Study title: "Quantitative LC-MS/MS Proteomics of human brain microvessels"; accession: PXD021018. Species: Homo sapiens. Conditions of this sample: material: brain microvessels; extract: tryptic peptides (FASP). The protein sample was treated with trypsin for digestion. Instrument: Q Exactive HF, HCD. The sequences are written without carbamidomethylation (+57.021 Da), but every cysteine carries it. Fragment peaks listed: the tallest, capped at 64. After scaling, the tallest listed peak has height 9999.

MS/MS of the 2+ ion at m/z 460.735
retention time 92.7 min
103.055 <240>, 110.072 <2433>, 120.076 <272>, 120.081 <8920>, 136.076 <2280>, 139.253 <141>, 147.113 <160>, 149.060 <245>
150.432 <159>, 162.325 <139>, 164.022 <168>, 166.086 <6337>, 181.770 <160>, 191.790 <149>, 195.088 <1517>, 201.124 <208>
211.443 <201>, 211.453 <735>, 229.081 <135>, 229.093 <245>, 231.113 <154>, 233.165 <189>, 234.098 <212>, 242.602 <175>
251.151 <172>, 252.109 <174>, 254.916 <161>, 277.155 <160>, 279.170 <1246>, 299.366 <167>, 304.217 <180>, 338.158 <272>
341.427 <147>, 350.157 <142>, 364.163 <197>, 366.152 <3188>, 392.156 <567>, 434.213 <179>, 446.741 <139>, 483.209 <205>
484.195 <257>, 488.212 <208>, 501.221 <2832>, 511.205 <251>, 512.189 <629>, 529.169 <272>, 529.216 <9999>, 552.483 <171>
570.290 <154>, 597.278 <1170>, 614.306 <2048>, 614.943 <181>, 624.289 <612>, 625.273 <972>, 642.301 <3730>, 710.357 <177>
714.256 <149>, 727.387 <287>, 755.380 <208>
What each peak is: 110.072 (immonium H) | 120.081 (immonium F) | 136.076 (immonium Y) | 166.086 (y1) | 195.088 (b2) | 229.093 (internal-GGN) | 234.098 (b3-H2O) | 252.109 (b3) | 277.155 (internal-YL) | 279.170 (y2) | 338.158 (a4) | 366.152 (b4) | 392.156 (internal-GGNY) | 501.221 (a5) | 511.205 (b5-H2O) | 512.189 (b5-NH3) | 529.216 (b5) | 614.306 (a6) | 624.289 (b6-H2O) | 625.273 (b6-NH3) | 642.301 (b6) | 727.387 (a7) | 755.380 (b7)
What it could be:
- HGGNYLLF | 99%
Monoisotopic mass: 919.4552 Da; Bond coverage: 6 of 7; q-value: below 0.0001; Protein: Tensin-1 (TNS1, Q9HBL0); Species: Homo sapiens; Peptide ends: one end was not made by the enzyme